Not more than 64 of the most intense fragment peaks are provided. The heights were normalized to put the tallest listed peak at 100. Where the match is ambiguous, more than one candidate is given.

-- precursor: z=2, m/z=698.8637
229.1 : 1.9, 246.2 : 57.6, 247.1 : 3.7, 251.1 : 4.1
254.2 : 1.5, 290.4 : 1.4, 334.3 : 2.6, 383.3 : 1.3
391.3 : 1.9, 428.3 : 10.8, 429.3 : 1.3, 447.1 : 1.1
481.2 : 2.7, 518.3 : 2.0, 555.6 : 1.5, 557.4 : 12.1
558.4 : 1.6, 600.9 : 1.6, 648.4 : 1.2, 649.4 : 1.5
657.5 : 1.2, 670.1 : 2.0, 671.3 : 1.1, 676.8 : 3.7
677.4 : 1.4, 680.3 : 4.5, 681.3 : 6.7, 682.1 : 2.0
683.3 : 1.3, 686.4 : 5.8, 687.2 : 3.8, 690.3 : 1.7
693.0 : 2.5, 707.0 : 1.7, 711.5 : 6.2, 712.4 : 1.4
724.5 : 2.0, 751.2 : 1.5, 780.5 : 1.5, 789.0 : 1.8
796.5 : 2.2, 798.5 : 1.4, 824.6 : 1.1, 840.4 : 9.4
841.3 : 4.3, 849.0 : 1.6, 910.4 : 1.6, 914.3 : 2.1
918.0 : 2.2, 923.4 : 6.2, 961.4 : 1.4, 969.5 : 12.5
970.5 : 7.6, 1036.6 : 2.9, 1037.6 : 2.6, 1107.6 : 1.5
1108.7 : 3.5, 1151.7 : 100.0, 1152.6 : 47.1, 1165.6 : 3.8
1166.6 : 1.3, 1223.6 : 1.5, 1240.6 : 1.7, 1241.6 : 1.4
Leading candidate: TIGRPGEEPVDAR
Certainty: high, 99%
Formula: C58H97N19O21
Theoretical neutral mass: 1395.7106 Da
Precursor error: +1.6 ppm
Matched intensity: 74%
Cleavages seen: 5 of 12
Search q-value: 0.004
Neutral mass: 1395.713 Da
Termini: one end was not made by the enzyme
Order not fixed by the main ion series: T1-R4, P5-E7, P9-V10, A12-R13
Annotated peaks:
229.1 : 1.9 n/a, 246.2 : 57.6 y2, 247.1 : 3.7 n/a, 251.1 : 4.1 n/a
254.2 : 1.5 n/a, 290.4 : 1.4 n/a, 334.3 : 2.6 n/a, 383.3 : 1.3 n/a
391.3 : 1.9 n/a, 428.3 : 10.8 b4, 429.3 : 1.3 b4 isotope, 447.1 : 1.1 n/a
481.2 : 2.7 n/a, 518.3 : 2.0 n/a, 555.6 : 1.5 n/a, 557.4 : 12.1 y5
558.4 : 1.6 y5 isotope, 600.9 : 1.6 n/a, 648.4 : 1.2 n/a, 649.4 : 1.5 n/a
657.5 : 1.2 n/a, 670.1 : 2.0 n/a, 671.3 : 1.1 n/a, 676.8 : 3.7 n/a
677.4 : 1.4 n/a, 680.3 : 4.5 n/a, 681.3 : 6.7 n/a, 682.1 : 2.0 n/a
683.3 : 1.3 n/a, 686.4 : 5.8 y6, 687.2 : 3.8 n/a, 690.3 : 1.7 n/a
693.0 : 2.5 n/a, 707.0 : 1.7 n/a, 711.5 : 6.2 b7, 712.4 : 1.4 b7 isotope
724.5 : 2.0 n/a, 751.2 : 1.5 n/a, 780.5 : 1.5 n/a, 789.0 : 1.8 n/a
796.5 : 2.2 n/a, 798.5 : 1.4 n/a, 824.6 : 1.1 n/a, 840.4 : 9.4 b8
841.3 : 4.3 b8 isotope, 849.0 : 1.6 n/a, 910.4 : 1.6 n/a, 914.3 : 2.1 n/a
918.0 : 2.2 n/a, 923.4 : 6.2 n/a, 961.4 : 1.4 n/a, 969.5 : 12.5 y9
970.5 : 7.6 y9 isotope, 1036.6 : 2.9 b10, 1037.6 : 2.6 n/a, 1107.6 : 1.5 n/a
1108.7 : 3.5 y10-NH3, 1151.7 : 100.0 b11, 1152.6 : 47.1 b11 isotope, 1165.6 : 3.8 y11-NH3
1166.6 : 1.3 y11-NH3 isotope, 1223.6 : 1.5 n/a, 1240.6 : 1.7 n/a, 1241.6 : 1.4 n/a

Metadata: Source organism: Cutibacterium granulosum DSM 20700. The digesting enzyme was trypsin. Recorded with CID fragmentation (instrument: Orbitrap Fusion Lumos). Low-resolution MS/MS; allow 0.5 m/z on fragment masses.